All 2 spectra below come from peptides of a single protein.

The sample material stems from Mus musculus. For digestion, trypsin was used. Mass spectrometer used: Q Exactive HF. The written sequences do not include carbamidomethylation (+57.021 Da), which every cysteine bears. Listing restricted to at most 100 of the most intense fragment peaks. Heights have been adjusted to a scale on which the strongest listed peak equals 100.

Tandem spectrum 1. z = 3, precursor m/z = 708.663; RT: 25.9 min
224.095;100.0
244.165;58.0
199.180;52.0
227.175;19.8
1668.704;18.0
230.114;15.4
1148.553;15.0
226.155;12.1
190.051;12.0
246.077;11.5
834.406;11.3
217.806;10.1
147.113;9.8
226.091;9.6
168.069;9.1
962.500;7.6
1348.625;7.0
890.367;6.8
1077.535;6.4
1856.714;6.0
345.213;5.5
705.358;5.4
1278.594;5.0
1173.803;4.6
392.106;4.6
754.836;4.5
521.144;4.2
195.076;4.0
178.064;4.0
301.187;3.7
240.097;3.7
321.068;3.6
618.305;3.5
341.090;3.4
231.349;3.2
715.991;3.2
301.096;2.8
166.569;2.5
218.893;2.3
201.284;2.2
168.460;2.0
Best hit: ILTQCCAEADKESCLTPK, probability 0.99
Peak labels:
y1	147.11
y2	244.17
y3	345.21
y6	705.36
y7	834.41
y8	962.50
y9	1077.54
y10	1148.55
y12	1348.63
y13 2+	754.84
y14	1668.70
b2	227.18
y2-H2O	226.16
y15-NH3 2+	890.37
a2	199.18
TQ internal	230.11
CC internal	321.07
CCA internal	392.11
CCAE internal	521.14

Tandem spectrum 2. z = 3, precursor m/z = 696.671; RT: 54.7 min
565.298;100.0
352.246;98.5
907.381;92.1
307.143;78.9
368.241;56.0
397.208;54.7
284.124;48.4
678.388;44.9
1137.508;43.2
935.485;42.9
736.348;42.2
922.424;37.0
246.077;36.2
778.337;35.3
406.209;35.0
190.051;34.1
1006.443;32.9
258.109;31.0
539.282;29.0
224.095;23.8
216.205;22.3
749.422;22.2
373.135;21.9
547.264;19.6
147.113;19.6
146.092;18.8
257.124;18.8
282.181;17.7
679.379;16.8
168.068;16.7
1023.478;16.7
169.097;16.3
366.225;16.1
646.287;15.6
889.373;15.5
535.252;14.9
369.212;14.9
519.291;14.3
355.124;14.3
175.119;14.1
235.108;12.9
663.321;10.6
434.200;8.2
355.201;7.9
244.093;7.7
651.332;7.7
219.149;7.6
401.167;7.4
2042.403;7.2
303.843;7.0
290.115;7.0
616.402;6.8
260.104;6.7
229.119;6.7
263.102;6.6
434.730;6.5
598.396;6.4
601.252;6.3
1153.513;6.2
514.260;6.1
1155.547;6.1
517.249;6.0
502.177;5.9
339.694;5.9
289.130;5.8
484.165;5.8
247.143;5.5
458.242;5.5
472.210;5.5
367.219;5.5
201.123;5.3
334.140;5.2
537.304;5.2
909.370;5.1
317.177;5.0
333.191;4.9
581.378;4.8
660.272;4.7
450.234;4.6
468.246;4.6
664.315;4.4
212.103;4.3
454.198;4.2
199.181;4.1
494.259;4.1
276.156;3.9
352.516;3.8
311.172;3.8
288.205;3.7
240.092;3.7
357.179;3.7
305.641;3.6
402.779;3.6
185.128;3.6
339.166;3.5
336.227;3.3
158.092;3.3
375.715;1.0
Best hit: PADLPAIAADFVEDQEVCK, probability 0.99
Peak labels:
y1	147.11
y2	307.14
y3	406.21
y4	535.25
y5	663.32
y6	778.34
y7	907.38
y7 2+	454.20
y8	1006.44
y9	1153.51
y18 3+	664.32
b2	169.10
b3	284.12
b4	397.21
b5	494.26
b6	565.30
b7	678.39
b8	749.42
b10	935.49
y2-H2O	289.13
y2-NH3	290.12
y4-H2O	517.25
y5-NH3	646.29
y7-H2O	889.37
a4	369.21
a6	537.30
AI internal	185.13
DL-CO internal	201.12
FV-CO internal	219.15
DL internal	229.12
DF-CO internal	235.11
DQ internal	244.09
FV internal	247.14
QE internal	258.11
VC internal	260.10
DF internal	263.10
LPA internal	282.18
ADF internal	334.14
QEV-H2O internal	339.17
EDQ-H2O internal	355.12
QEV internal	357.18
EDQ internal	373.14
EDQE internal	502.18
PAIAAD internal	539.28

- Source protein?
  Albumin (Alb, P07724).

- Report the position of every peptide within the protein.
  ILTQCCAEADKESCLTPK (188-205), PADLPAIAADFVEDQEVCK (323-341).

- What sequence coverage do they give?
  6% of the protein: 37 of 608 residues.